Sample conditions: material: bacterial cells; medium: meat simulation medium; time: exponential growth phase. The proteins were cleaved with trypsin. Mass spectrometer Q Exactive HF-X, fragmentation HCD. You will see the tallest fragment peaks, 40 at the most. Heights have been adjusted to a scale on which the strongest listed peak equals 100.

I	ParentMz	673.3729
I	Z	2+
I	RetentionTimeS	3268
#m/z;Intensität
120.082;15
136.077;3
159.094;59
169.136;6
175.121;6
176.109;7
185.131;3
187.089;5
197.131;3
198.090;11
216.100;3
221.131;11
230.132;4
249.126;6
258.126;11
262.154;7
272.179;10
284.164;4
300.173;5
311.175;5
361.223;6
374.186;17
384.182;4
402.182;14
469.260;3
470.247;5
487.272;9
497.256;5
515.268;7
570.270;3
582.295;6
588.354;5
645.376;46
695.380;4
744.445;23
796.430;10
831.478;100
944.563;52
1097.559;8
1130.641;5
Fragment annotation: y1 (175.121) | y2 (262.154) | y3 (361.223) | y5 (588.354) | y6 (645.376) | y7 (744.445) | y8 (831.478) | y9 (944.563) | y10 (1130.641) | b3 (216.100) | b4 (402.182) | b5 (515.268) | b3-18 (198.090) | b5-18 (497.256) | a4 (374.186) | a5 (487.272) | AW-28 internal (230.132) | AW internal (258.126) | WL-28 internal (272.179) | WL internal (300.173) | imm W (159.094)
Candidates: {"GSAWLSVGNIVSR": "high, 99%"}
Calculated monoisotopic mass: 1344.7150 Da
Intensity explained: 78%
Bond coverage: 9 of 12
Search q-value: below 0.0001